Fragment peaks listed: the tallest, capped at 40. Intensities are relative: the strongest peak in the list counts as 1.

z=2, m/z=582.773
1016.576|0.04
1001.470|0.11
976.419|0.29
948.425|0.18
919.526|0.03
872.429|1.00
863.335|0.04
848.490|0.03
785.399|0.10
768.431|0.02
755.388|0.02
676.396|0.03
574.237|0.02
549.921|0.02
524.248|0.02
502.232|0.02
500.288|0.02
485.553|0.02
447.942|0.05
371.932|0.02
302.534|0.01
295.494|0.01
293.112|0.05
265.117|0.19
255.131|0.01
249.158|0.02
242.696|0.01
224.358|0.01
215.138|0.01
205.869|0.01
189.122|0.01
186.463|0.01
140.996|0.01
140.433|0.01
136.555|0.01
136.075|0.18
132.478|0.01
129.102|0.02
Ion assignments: y(7)+ 872.43, b(2)+ +[+42.0106]-SY 293.11, a(2)+ 265.12, Y immonium 136.08
Peptide call: [+42.0106]-SYNQSRPDR - 25%; or something else - 75%
Observed mass: 1163.531 Da

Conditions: The material is from Arabidopsis thaliana. Recorded for this sample: strain: Col-0; extract: anti-YFP co-immunoprecipitate. The protein sample was treated with trypsin for digestion. Instrument used: Q Exactive. Where isotope peaks gave a fragment's charge, it was converted to its singly charged m/z.